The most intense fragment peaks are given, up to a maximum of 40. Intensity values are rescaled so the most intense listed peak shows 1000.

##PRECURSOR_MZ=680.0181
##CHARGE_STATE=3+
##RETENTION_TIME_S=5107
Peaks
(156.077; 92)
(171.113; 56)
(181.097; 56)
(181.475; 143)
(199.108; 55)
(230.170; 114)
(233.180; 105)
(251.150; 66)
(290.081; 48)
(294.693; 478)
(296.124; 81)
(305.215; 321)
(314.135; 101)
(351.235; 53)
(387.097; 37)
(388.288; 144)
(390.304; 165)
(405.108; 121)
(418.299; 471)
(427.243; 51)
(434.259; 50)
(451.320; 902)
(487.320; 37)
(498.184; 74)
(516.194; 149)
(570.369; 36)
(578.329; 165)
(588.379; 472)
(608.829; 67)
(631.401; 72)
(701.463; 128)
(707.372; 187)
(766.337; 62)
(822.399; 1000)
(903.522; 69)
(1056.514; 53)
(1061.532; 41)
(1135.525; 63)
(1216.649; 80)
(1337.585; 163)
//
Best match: (+304.21)-IC(+57.02)EDPTDSDLHK(+304.21) (prob. 0.99)
Modifications: a TMTpro tag on the N-terminus, carbamidomethylation on C2 and a TMTpro tag on K12; Formula: C74[13C]14H142N18[15N]4O30S; Mass error: -0.5 ppm; Matched intensity: 84%; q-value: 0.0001; Protein match: RAS protein activator like 2 (Rasal2, E9PW37); Position in protein: 796-807; Species: Mus musculus; Precursor neutral mass: 2037.032 Da; Order not fixed by the main ion series: P5-D7, S8-D9
Labelled peaks: {"y1": 451.320, "y2": 588.379, "y2^2": 294.693, "y3": 701.463, "y3^2": 351.235, "y5": 903.522, "y8": 1216.649, "y8^2": 608.829, "b1": 418.299, "b2": 578.329, "b3": 707.372, "b4": 822.399, "b7": 1135.525, "b9": 1337.585, "y2-H2O": 570.369, "a1": 390.304, "int PT-CO": 171.113, "int PT-H2O": 181.097, "int PT": 199.108, "int LH": 251.150, "int C(+57.02)E": 290.081, "int DPT-H2O": 296.124, "int DPT": 314.135, "int C(+57.02)ED-H2O": 387.097, "int C(+57.02)ED": 405.108, "int PTDSD": 516.194, "intact tag": 305.215}

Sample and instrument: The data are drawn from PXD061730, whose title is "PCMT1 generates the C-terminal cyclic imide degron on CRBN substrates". Organisms in this study: Homo sapiens and Mus musculus. Sample conditions: run type: fraction series; material: hippocampus; tmt channels: wild type and Crbn knockout mice (4 each); fraction: 14. The digest was prepared with trypsin. MS instrument: Orbitrap Eclipse | fragmentation: HCD.